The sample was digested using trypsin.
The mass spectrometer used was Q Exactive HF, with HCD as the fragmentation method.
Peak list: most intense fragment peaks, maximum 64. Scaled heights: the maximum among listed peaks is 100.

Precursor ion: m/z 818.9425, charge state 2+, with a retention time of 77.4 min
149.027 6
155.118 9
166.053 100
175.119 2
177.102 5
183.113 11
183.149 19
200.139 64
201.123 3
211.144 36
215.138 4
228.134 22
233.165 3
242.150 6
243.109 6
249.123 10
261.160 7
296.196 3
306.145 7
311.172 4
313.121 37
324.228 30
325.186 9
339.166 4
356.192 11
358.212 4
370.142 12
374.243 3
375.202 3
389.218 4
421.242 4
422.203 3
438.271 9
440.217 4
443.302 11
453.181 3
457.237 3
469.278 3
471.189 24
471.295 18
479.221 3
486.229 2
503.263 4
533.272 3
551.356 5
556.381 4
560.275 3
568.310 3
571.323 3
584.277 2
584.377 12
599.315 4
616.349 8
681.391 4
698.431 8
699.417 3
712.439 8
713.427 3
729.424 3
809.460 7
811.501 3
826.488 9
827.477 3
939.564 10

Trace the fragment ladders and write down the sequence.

Precursor m/z = 818.9425, charge = 2+, neutral mass = 1635.870 Da.

y series | from C-terminus | start H2O + H+ (19.018):
y1 166.053: +147.035 = M(+15.99)
y2 313.121: +147.068 = F
y3 370.142: +57.021 = G
y4 471.189: +101.047 = T
y5 584.277: +113.088 = L/I
From the end of the y ladder to the whole peptide (MH+): 1052.60 = a gap, not read here

The b-ion series, read from the N-terminus, with a start of 1.007 (one proton):
b2 228.134: +227.127 = a gap that could be A + R, or L/I + N, or Q + V
b3 325.186: +97.052 = P
b4 438.271: +113.085 = L/I
b5 551.356: +113.085 = L/I
b6 698.431: +147.075 = F
b7 811.501: +113.070 = L/I
b8 939.564: +128.063 = Q

Between the cleavages of b 939.564 and y 584.277, by the precursor mass: 114.04 = N

Putting the steps together: [gap 227.127]PLLFLQNLTGFM[+15.9949]. This is not a full sequence. Each L may be isoleucine.

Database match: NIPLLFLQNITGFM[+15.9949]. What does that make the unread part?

227.127 = NI (calculated 227.127)
Total: 1635.869 Da calculated, 1635.870 Da from the precursor.

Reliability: almost certain
Peak identities:
166.05 → y1
183.15 → IP-CO internal
200.14 → a2
211.14 → IP internal
215.14 → IT internal
228.13 → b2
233.17 → LF-CO internal
242.15 → LQ internal
243.11 → QN internal
249.12 → y2-CH4SO
261.16 → LF internal
306.15 → y3-CH4SO
313.12 → y2
324.23 → IPL internal
325.19 → b3
356.19 → LQN internal
370.14 → y3
374.24 → LLF internal
389.22 → FLQ internal
421.24 → b4-NH3
438.27 → b4
453.18 → y4-H2O
457.24 → QNIT internal
469.28 → LQNI internal
471.19 → y4
471.30 → PLLF internal
503.26 → FLQN internal
551.36 → b5
584.28 → y5
584.38 → PLLFL internal
681.39 → b6-NH3
698.43 → b6
712.44 → PLLFLQ internal
811.50 → b7
939.56 → b8